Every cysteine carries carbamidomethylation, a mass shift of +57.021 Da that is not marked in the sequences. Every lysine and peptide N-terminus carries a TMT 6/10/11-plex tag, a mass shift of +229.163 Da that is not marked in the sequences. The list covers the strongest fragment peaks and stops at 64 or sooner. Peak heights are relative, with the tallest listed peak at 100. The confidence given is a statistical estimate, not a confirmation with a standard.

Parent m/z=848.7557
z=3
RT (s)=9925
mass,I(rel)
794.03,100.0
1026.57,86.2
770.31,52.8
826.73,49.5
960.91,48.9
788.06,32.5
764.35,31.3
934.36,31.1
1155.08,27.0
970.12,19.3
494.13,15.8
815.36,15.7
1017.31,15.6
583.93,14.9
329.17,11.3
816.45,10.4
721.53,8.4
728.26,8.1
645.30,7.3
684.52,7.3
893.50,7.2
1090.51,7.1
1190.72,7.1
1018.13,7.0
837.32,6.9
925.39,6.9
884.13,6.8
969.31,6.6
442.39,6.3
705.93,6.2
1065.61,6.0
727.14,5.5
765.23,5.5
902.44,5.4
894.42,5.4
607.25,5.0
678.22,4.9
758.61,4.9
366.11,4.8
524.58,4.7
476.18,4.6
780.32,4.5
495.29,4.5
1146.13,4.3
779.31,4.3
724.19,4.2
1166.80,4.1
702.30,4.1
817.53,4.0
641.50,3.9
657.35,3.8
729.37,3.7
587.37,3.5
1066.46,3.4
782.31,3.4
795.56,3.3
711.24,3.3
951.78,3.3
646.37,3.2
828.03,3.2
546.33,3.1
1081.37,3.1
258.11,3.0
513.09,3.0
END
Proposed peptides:
1. VCGVGISYTDEQINTAIQEAF - 0.90
Mods: only the fixed ones; Error: +1.4 ppm; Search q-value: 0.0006; Species: Paratrimastix pyriformis; Cleavage: one end was not made by the enzyme; Order taken from the database: C2-G3, D10-E11, E19-F21
Assignments: 366.11 is y3; 494.13 is y4; 607.25 is y5; 678.22 is y6; 779.31 is y7; 893.50 is y8; 329.17 is b1; 546.33 is b3; 645.30 is b4; 702.30 is b5; 815.36 is b6; 902.44 is b7; 1065.61 is b8; 583.93 is b9^2+; 705.93 is b11^2+; 770.31 is b12^2+; 826.73 is b13^2+; 934.36 is b15^2+; 476.18 is y4-18; 1017.31 is b17-18^2+ or b17-17^2+; 495.29 is y4 13C; 646.37 is b4 13C; 816.45 is b6 13C; 1066.46 is b8 13C

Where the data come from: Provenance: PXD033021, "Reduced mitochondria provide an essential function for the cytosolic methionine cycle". The sample comes from Paratrimastix pyriformis. Digested with trypsin. Spectra from Orbitrap Fusion, fragmentation method CID. MS2 resolution: low (0.5 m/z tolerance).